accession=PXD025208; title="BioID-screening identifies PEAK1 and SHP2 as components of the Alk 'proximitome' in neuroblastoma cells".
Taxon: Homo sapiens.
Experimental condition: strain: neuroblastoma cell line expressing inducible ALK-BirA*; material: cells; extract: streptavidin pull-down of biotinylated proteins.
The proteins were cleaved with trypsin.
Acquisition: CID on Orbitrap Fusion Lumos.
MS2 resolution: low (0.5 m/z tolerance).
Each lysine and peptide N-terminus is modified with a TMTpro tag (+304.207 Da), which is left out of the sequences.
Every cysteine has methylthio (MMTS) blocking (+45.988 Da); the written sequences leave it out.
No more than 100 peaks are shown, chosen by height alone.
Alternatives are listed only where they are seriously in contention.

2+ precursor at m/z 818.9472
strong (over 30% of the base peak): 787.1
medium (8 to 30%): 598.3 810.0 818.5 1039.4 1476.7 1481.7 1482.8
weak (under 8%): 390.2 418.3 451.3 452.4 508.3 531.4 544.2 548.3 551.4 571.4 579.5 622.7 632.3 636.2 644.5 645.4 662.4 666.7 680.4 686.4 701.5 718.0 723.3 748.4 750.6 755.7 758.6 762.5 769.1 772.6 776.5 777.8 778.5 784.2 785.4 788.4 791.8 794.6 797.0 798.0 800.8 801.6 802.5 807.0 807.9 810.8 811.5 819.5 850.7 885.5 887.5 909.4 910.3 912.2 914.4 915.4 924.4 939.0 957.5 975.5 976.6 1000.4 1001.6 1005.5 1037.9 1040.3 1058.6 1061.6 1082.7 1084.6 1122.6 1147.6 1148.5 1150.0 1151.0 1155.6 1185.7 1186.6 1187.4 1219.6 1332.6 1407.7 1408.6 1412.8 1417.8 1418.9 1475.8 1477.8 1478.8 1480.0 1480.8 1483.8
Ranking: {"LASM(+15.99)SNDFK": 0.99}
Modified residues: oxidation on M4
Elemental formula: C59[13C]14H119N13[15N]4O22S
Theoretical neutral mass: 1635.8787 Da
Share of listed intensity explained: 19%
Protein match: Syntaxin-5 (STX5, Q13190)
Position in protein: 183-191
Taxon: Homo sapiens
Measured neutral mass: 1635.880 Da
Order not fixed by the main ion series: S3-M4, S5-D7
Marked peaks:
b1 418.3
y1 451.3
y1 13C 452.4
y2 598.3
b4 723.3
precursor-H2O 2+ 810.0
b7 1039.4
b7 13C 1040.3
y7 1148.5
b8 1186.6
y8 1219.6